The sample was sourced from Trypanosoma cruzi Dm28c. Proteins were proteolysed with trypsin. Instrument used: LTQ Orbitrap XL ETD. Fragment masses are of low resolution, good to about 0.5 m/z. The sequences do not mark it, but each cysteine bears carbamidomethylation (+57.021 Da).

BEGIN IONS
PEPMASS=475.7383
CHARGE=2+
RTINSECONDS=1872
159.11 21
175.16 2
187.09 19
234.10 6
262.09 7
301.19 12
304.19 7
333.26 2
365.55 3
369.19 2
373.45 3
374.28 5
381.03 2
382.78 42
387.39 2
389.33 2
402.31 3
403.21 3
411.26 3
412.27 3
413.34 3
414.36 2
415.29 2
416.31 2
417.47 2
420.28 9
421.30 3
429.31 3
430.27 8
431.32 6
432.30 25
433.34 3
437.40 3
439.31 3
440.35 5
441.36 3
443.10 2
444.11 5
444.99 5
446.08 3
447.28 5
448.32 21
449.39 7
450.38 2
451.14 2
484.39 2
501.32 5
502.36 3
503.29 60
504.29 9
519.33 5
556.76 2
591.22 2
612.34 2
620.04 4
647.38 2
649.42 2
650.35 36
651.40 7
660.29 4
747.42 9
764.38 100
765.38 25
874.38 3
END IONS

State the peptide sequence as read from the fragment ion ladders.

Precursor record: m/z 475.7383 | charge 2+ | neutral mass 949.462 Da.

Beginning at water plus a proton (19.018), read the y ions from the C-terminus:
y1 175.16: +156.14 = R
y2 304.19: +129.03 = E
y3 432.30: +128.11 = K/Q
y4 503.29: +70.99 = A
y5 650.35: +147.06 = F
y6 764.38: +114.03 = N
Delta mass, final y ion to intact peptide (MH+): 186.09 = a gap that fits W, or A + D, or E + G, or S + V (order open)

b ladder (N-terminus first), start = proton (1.007):
b 187.09: +186.08 = a gap that fits W, or A + D, or E + G, or S + V (order open)
b 301.19: +114.10 = N
b 448.32: +147.13 = F
b 519.33: +71.01 = A
b 647.38: +128.05 = K/Q
Between the last b ion and the whole peptide (MH+ - H2O): 285.08 = a gap that fits E + R, or V + W (order open)

Result: <186.08>NFA(K/Q)ER, incomplete where a mass is shown.

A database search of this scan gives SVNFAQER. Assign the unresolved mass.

The gap of 186.08 is SV, calculated 186.100.
Whole peptide: calculated 949.462 Da, measured 949.462.

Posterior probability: 99%
Labelled peaks:
y6: 764.38
y4: 503.29
y6++: 382.78
y5: 650.35
y3: 432.30
y6 isotope: 765.38
b4: 448.32
a2: 159.11
b2: 187.09
b3: 301.19
y6-NH3: 747.42
y4 isotope: 504.29
a4: 420.28
b4-H2O: 430.27
y5 isotope: 651.40
y2: 304.19
b4 isotope: 449.39
b5: 519.33
b5-H2O: 501.32
y3 isotope: 433.34
b6: 647.38
y1: 175.16